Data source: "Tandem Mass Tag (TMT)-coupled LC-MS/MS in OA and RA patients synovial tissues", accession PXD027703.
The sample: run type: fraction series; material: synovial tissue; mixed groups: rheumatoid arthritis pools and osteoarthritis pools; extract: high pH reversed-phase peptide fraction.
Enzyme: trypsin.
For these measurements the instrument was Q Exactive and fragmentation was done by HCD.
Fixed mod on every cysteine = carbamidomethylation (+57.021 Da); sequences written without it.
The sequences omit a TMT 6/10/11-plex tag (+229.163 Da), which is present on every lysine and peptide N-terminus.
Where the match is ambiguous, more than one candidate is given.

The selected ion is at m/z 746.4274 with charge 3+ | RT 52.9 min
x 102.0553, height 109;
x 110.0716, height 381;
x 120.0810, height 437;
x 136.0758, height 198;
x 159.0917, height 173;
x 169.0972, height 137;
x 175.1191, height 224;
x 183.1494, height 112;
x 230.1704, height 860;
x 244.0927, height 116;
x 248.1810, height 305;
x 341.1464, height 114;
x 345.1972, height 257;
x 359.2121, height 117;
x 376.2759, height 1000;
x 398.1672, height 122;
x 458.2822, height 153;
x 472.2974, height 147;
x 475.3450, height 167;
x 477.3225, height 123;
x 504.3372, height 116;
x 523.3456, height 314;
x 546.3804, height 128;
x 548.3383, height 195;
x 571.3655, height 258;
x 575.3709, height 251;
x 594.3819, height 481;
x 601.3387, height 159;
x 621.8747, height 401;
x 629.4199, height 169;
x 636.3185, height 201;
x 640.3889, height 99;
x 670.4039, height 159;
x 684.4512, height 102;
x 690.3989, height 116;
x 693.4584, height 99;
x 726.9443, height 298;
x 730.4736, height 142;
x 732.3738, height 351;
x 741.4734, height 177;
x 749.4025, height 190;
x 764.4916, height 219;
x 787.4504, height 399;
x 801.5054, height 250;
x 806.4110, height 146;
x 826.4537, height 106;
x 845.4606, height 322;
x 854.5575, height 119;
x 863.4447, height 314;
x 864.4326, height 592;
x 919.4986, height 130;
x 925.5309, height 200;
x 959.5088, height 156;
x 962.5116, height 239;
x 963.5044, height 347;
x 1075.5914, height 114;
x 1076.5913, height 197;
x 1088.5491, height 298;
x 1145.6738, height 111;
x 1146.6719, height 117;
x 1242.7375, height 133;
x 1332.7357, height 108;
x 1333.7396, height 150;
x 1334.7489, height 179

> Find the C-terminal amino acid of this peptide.
Lysine (K)

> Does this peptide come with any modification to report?
No, there is none to report.

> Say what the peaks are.
376.2759 is y1, 523.3456 is y2, 594.3819 is y3, 764.4916 is y5, 359.2121 is b1, 636.3185 is b4, 749.4025 is b5, 863.4447 is b6, 962.5116 is b7, 1075.5914 is b8, 102.0553 is imm. E, 120.0810 is imm. F, 136.0758 is imm. Y, 230.1704 is cleaved tag

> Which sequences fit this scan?
1. EYGGLNVLVNNAAVAFK	0.99